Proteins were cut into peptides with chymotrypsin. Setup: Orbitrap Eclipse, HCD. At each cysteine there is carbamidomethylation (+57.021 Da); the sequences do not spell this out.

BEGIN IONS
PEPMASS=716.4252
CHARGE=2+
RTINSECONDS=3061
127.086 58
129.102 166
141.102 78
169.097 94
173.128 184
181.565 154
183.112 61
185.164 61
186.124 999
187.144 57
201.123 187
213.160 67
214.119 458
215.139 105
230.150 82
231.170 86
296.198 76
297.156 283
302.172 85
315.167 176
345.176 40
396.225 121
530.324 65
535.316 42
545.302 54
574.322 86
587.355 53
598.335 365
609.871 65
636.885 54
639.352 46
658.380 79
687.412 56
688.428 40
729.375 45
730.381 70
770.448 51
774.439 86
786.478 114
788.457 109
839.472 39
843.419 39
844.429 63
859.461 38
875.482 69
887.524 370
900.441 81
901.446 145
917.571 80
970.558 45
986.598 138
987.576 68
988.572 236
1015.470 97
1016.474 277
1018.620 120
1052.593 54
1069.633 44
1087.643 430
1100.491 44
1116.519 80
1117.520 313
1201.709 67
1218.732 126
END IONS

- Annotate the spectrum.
  186.124 is a(2) | 214.119 is b(2) | 297.156 is b(3)-H2O | 315.167 is b(3) | 1218.732 is y(11) | 396.225 is b(4)-H2O | 1018.620 is y(9) | 231.170 is y(2) | 302.172 is int(TVT) | 917.571 is y(8) | 213.160 is y(2)-H2O | 1201.709 is y(11)-NH3 | 609.871 is y(11)++ | 345.176 is int(KTD) | 688.428 is y(6) | 859.461 is b(8)

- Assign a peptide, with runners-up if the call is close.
  NVTVTKTDKTLVL (confident, 99%)

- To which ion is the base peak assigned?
  That's a(2) at m/z 186.124, in other words the first 2 residues (NV), charge 1+, minus CO.